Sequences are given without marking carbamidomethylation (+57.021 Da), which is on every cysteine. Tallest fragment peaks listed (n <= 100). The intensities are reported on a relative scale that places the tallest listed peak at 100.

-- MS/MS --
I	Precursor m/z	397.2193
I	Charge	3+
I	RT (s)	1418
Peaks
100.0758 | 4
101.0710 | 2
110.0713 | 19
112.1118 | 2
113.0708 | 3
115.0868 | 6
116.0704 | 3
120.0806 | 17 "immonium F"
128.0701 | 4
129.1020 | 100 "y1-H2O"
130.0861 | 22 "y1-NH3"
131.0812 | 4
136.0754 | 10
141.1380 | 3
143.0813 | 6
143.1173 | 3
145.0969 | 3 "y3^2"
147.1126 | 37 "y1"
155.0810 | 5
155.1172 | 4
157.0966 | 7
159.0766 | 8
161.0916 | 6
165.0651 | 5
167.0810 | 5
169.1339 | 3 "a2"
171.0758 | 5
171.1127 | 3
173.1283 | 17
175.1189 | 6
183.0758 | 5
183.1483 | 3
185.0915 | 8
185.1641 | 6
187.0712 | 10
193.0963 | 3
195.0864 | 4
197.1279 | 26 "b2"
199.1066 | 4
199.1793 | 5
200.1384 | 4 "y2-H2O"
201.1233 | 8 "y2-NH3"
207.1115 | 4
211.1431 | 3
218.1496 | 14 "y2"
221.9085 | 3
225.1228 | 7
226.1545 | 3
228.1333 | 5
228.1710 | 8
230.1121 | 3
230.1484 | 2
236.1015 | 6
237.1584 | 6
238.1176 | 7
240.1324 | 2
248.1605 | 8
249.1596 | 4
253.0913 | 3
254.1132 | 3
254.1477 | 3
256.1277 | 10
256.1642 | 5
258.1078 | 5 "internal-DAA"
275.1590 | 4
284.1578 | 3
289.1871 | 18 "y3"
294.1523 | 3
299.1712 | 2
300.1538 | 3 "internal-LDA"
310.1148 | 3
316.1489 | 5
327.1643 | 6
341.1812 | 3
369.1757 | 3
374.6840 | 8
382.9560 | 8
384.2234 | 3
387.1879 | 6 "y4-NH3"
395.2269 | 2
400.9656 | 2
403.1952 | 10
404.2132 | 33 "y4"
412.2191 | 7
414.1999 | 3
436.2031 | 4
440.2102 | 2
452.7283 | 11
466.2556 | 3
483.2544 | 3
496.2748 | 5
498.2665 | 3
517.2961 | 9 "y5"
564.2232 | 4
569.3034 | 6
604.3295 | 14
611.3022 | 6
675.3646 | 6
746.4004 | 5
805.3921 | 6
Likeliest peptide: VPFTDLLDAAK (0.99)
Error: -2.5 ppm
Intensity explained: 41%
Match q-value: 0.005
Source protein: AMP deaminase 2 (AMPD2, Q01433)
Location: 178-188
Precursor neutral mass: 1188.636 Da
Specificity: one end was not made by the enzyme

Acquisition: The sample derives from Homo sapiens. Digestion was done with trypsin. Recorded with HCD fragmentation (instrument: Q Exactive).